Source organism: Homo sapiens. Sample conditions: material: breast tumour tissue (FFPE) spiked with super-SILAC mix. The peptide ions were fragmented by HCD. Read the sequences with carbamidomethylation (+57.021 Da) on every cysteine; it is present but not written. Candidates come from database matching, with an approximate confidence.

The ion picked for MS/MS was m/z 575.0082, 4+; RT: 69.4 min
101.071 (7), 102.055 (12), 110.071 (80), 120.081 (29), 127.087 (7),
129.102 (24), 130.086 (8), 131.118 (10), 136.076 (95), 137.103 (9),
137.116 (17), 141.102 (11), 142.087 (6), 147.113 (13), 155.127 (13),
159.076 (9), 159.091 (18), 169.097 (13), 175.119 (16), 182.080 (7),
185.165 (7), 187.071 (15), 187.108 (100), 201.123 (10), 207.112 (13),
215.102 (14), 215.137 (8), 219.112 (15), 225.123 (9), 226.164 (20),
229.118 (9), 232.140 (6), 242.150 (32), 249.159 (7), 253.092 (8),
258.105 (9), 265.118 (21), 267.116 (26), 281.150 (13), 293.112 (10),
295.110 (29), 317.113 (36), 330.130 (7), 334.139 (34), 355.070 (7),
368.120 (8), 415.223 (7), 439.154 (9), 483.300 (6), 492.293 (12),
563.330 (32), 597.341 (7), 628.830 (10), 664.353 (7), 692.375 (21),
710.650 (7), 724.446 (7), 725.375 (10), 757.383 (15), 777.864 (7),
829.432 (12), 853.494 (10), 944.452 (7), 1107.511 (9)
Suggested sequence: APHDDAHGNFQYDHEAFLGR
Confidence in the match: highly likely, 90%
Could also be: none
Mods: none; Formula: C101H137N31O32; Calculated monoisotopic mass: 2296.0046 Da; Organism: Homo sapiens; Precursor neutral mass: 2296.004 Da; Order taken from the database: A1-P2, H3-Y12, F17-L18
Labelled peaks: 136.076 -> imm Y | 110.071 -> imm H | 563.330 -> y5 | 120.081 -> imm F | 692.375 -> y6 | 175.119 -> y1 | 169.097 -> b2 | 102.055 -> imm E | 829.432 -> y7 | 492.293 -> y4 | 141.102 -> a2 | 439.154 -> internal HDDA | 368.120 -> internal HDD | 944.452 -> y8 | 415.223 -> y7^2+ | 101.071 -> imm Q | 232.140 -> y2